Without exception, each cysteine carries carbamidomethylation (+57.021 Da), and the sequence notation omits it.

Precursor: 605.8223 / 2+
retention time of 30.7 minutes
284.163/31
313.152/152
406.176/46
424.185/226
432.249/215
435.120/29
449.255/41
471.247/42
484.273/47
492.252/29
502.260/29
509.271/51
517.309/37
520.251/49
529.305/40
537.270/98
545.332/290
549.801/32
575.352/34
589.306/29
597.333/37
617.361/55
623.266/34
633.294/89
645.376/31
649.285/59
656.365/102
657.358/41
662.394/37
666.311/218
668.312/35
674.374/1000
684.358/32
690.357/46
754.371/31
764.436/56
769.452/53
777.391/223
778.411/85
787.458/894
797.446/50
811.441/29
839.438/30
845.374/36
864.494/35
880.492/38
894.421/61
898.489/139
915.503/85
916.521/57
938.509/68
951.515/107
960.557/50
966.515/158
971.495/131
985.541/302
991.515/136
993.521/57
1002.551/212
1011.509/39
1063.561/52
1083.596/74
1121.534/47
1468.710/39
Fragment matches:
313.15: int. PSQ
406.18: b(4)-H2O+
424.19: b(4)+
432.25: y(4)+
449.26: y(8)-H2O++
471.25: int. LELD
509.27: a(5)+
537.27: b(5)+
545.33: y(5)+
649.29: b(6)-NH3+
656.37: y(6)-H2O+
666.31: b(6)+
674.37: y(6)+
769.45: y(7)-H2O+
787.46: y(7)+
894.42: b(8)+
898.49: y(8)-NH3+
1002.55: y(9)+
Matches:
  [-17.0265]-QPSQLELDVAK 99%
PTMs: cyclisation to pyroglutamate on the N-terminus
Calculated mass: 1209.6241 Da
Error: +4.9 ppm
Explained intensity: 58%
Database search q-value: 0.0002
Neutral mass: 1209.630 Da
Order taken from the database: Q1-P2, S3-Q4, V9-K11

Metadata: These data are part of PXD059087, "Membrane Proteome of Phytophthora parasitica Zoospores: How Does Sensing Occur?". The sample under study is from Phytophthora nicotianae. Conditions of this sample: material: zoospore flagella membrane fraction; time: zoospore stage; medium: V8 liquid medium, then 2% water agar for 7 days, zoospores released in water; extract: membrane-enriched (Mem-PER), SDS-PAGE gel band in-gel tryptic digest. Protease used: trypsin. For these measurements the instrument was timsTOF Pro.